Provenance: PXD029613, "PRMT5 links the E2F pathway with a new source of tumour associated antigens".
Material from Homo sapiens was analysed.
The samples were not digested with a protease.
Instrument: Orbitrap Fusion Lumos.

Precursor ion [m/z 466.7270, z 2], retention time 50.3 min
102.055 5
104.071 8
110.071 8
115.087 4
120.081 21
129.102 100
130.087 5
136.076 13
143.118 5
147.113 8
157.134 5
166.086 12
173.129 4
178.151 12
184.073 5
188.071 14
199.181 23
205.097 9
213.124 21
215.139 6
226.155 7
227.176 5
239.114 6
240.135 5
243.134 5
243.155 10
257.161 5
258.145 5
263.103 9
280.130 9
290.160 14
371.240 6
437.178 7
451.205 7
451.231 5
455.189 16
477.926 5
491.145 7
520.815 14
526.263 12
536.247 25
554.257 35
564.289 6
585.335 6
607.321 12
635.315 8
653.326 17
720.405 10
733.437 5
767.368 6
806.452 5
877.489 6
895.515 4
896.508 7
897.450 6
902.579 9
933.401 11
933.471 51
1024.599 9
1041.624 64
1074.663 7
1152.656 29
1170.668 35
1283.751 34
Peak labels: 554.257: b5; 536.247: b5-H2O; 120.081: imm(F); 653.326: b6; 455.189: b4; 526.263: a5; 166.086: y1; 263.103: y2-NH3; 280.130: y2; 110.071: imm(H); 635.315: b6-H2O; 437.178: b4-H2O; 239.114: b2; 767.368: b7
Candidates:
  HTDTVVNF (prob. 99%)
Modifications: none
Formula: C41H61N11O14
Monoisotopic mass: 931.4399 Da
Intensity explained: 23%
Bond coverage: 5 of 7
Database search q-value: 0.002
Organism: Homo sapiens
Precursor neutral mass: 931.439 Da
Order taken from the database: H1-T2, D3-T4